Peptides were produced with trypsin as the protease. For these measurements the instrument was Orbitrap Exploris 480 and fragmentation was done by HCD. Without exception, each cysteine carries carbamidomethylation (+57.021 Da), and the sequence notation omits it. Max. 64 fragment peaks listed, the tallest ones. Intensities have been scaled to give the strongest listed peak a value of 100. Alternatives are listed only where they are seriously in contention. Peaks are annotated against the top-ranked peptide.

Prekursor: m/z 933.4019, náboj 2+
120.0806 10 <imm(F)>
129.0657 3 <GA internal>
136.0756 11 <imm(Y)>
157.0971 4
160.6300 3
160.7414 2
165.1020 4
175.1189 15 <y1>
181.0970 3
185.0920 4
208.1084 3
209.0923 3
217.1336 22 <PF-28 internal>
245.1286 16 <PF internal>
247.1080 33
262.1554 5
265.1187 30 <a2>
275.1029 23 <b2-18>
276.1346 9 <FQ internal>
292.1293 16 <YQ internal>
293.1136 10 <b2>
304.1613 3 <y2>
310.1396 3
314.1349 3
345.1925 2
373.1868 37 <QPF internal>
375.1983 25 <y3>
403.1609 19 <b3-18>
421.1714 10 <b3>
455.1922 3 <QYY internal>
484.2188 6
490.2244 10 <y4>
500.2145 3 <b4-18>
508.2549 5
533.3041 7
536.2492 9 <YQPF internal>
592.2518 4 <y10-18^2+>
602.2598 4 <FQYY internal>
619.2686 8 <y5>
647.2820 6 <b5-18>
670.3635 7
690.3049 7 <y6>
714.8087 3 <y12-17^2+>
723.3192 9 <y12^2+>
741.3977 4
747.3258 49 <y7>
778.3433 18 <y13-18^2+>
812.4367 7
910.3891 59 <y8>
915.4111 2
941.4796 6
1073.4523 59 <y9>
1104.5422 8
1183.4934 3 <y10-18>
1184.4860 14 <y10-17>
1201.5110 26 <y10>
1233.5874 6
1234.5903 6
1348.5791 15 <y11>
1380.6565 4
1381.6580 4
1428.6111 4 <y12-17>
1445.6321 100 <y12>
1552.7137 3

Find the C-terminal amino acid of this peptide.
The residue is arginine (R).

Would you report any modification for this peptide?
No, none.

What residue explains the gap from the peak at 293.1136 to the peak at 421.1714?
A residue mass of 128.0586, that of glutamine (Q), matches the observed gap of 128.0578.

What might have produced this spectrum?
EYQPFQYYGAEDAER
Reliability: firm
Next best: nothing close